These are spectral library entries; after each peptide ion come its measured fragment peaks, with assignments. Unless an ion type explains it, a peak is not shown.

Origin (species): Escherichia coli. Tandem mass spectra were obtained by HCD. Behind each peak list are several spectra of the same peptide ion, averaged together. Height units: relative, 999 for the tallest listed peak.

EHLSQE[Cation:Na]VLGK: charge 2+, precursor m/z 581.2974
101.07 136 immonium Q
101.11 61 immonium K
102.06 118 a1
110.07 999 immonium H
129.10 584 y1-H2O
130.09 355 y1-NH3
143.12 91 int LG-CO
147.11 550 y1
171.11 171 int LG
183.11 89 int LS-H2O
186.12 92 y2-H2O
187.11 63 y2-NH3
201.12 89 int LS
204.13 365 y2
223.16 141 int HL-CO
239.11 169 a2
249.10 895 b2-H2O
251.15 98 int HL
267.11 634 b2
317.22 77 y3
362.18 97 b3-H2O
364.65 58 b6-H2O^2+
373.66 62 b6^2+
380.20 135 b3
516.79 146 y9^2+
572.29 134 precursor-H2O^2+
695.38 58 y6
728.29 94 b6-H2O
746.31 143 b6
782.40 675 y7
817.38 116 a7
827.36 61 b7-H2O
845.37 109 b7
877.48 59 y8-H2O
895.49 939 y8
1015.50 67 b9
Probability: 0.99

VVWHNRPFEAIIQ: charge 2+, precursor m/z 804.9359
101.07 85 immonium Q
102.06 34 immonium E
110.07 199 immonium H
120.08 261 immonium F
129.07 35 y1-H2O
130.05 190 y1-NH3
147.08 389 y1
159.09 187 immonium W
171.15 148 a2
199.14 61 b2
243.13 31 y2-NH3
260.16 316 y2
522.29 27 b4
574.78 31 b9-NH3^2+
583.30 291 b9^2+
610.31 63 b10-NH3^2+
618.82 999 b10^2+
675.36 271 b11^2+
731.90 48 b12^2+
792.43 27 b6
1087.60 116 y9
1165.58 81 b9
1224.64 79 y10
1236.62 150 b10
1321.71 118 a11
1349.71 194 b11
1410.73 34 y11
1434.79 64 a12
1462.79 32 b12
Probability: 0.99

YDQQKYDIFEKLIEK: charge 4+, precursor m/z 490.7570
136.08 999 immonium Y
147.11 141 y1
251.10 74 a2
258.15 91 y2-H2O
276.16 69 y2
279.10 68 b2
371.24 29 y3-H2O
389.24 65 y3
453.77 86 y7^2+
502.33 86 y4
510.32 67 y8^2+
567.83 30 y9^2+
599.66 105 y14^3+
630.43 77 y5
646.29 45 b5-NH3
649.36 50 y10^2+
713.41 36 y11^2+
906.54 109 y7
941.41 28 b7
Probability: 0.99